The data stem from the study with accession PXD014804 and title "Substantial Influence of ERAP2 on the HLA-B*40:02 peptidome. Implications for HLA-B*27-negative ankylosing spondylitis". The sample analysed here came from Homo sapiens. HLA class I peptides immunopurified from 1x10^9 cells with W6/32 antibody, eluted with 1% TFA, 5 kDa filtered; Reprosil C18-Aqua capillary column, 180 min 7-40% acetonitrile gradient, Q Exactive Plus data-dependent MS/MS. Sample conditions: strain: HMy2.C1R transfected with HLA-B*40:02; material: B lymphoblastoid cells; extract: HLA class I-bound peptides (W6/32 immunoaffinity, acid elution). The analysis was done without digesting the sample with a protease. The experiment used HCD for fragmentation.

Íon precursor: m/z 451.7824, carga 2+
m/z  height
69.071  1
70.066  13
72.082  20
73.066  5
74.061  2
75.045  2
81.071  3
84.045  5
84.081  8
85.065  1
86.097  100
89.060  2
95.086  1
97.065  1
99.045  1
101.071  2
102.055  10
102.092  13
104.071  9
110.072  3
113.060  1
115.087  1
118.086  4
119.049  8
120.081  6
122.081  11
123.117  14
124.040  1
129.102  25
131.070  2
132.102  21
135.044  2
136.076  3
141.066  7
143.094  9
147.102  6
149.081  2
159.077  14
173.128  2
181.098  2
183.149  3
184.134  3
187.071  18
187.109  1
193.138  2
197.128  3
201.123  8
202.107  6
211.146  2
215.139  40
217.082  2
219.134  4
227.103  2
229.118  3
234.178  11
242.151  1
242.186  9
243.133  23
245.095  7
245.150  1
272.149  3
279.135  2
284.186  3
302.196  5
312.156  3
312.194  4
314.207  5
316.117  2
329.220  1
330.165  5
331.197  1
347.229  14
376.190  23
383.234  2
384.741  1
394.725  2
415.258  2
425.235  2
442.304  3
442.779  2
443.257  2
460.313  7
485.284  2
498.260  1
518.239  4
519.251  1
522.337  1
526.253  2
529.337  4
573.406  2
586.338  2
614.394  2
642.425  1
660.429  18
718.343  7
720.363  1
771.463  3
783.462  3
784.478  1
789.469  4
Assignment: LESLIKSL (confidence 99%)
Formula: C41H75N9O13 | Calculated monoisotopic mass: 901.5484 Da | Protein: Centromere protein P (CENPP, Q6IPU0) | Position in protein: 275-282 | Organism: Homo sapiens | Order taken from the database: none
Peak identities: 84.045 = Imm-E-18, 84.081 = Imm-K-17, 86.097 = Imm-L/I, 102.055 = Imm-E, 132.102 = y1, 201.123 = y2-18, 215.139 = a2, 217.082 = int. ES, 219.134 = y2, 242.186 = int. IK, 243.133 = b2, 312.156 = b3-18, 314.207 = int. SLI, 329.220 = y3-18, 330.165 = b3, 347.229 = y3, 425.235 = b4-18, 442.304 = y4-18, 442.779 = precursor-18^2+, 460.313 = y4, 660.429 = y6, 771.463 = b7, 789.469 = y7